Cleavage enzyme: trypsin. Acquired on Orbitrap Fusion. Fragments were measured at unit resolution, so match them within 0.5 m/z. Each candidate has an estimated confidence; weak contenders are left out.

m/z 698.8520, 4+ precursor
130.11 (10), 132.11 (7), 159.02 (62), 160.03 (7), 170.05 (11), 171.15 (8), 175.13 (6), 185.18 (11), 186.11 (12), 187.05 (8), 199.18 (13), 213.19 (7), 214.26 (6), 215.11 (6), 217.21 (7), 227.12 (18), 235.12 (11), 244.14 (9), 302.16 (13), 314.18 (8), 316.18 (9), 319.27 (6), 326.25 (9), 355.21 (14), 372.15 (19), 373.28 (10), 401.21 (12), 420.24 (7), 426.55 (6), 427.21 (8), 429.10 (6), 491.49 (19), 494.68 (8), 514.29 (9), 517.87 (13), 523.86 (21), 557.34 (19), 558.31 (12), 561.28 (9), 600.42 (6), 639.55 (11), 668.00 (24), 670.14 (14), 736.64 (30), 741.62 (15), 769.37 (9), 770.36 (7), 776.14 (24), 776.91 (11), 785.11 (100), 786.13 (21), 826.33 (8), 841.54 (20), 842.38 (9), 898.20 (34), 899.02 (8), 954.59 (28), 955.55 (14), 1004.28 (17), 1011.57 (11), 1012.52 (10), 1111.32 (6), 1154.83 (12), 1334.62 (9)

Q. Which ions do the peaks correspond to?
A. y15^2 = 785.11, W immonium = 159.02, y17^2 = 898.20, y14^2 = 736.64, y9 or y18^2 = 954.59, y13^2 = 668.00, y15^3 = 523.86, y16^2 = 841.54, b3 = 372.15, y5 = 557.34, y14^3 = 491.49, y19^2 = 1004.28, b3-17 = 355.21, y3-17 = 302.16, y22^2 = 1154.83, y12^2 = 639.55, y10 = 1011.57, y13 = 1334.62, b2 = 244.14, y7 = 769.37, y8 = 826.33, y4 = 420.24, y21^2 = 1111.32, y3 = 319.27, y1 = 175.13

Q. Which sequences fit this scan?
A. WGQLSDVVLLLPHGHEGQGPDHTSGR (confident)

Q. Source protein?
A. Multifunctional 2-oxoglutarate metabolism enzyme (kgd, A0R2B1), residues 999 to 1024.

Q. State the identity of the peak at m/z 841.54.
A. The peak at m/z 841.54 is assigned to y16^2, which represents the last 16 residues (LPHGHEGQGPDHTSGR), charge 2+.

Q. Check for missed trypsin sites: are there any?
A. The peptide contains none.